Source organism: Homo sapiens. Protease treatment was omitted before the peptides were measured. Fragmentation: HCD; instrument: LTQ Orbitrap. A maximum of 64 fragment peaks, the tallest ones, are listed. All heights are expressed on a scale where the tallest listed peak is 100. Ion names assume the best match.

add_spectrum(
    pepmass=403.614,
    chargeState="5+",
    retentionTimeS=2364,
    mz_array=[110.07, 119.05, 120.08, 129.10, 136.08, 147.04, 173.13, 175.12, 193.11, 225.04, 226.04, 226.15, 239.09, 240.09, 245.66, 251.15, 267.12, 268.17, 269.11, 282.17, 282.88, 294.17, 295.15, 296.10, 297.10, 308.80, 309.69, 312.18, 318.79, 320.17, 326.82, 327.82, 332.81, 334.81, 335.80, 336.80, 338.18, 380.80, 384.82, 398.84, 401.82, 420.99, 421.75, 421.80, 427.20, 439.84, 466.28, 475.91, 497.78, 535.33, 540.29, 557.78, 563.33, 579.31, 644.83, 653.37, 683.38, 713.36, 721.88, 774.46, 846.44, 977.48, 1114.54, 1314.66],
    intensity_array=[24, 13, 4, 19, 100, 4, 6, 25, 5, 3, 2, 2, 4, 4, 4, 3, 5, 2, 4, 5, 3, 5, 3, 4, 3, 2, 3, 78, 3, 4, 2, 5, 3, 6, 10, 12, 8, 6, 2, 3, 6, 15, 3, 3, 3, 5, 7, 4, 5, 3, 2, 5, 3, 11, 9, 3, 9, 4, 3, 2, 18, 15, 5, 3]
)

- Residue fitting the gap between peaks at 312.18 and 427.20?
  With a residue mass of 115.03, aspartate (D) matches the gap of 115.02.

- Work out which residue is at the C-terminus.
  That is arginine (R).

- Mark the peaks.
  175.12 -> y1 | 312.18 -> y2 | 427.20 -> y3 | 540.29 -> y4 | 653.37 -> y5 | 497.78 -> y8^2 | 579.31 -> y9^2 | 644.83 -> y10^2 | 713.36 -> y11^2 | 475.91 -> y11^3 | 294.17 -> y2-18 | 295.15 -> y2-17 | 226.15 -> internal PK | 251.15 -> internal LH | 269.11 -> internal HM | 320.17 -> internal SLH-18 | 338.18 -> internal SLH | 466.28 -> internal KSLH | 563.33 -> internal PKSLH | 110.07 -> imm(H) | 136.08 -> imm(Y)

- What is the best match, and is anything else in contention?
  YPKSLHMYANRLLDHR
Assignment confidence: high
Competing matches: n/a

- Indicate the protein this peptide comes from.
  Apolipoprotein B-100 (APOB, P04114), residues 1200 to 1215.

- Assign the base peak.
  The peak at m/z 136.08 comes from imm(Y), that is, the immonium ion of tyrosine.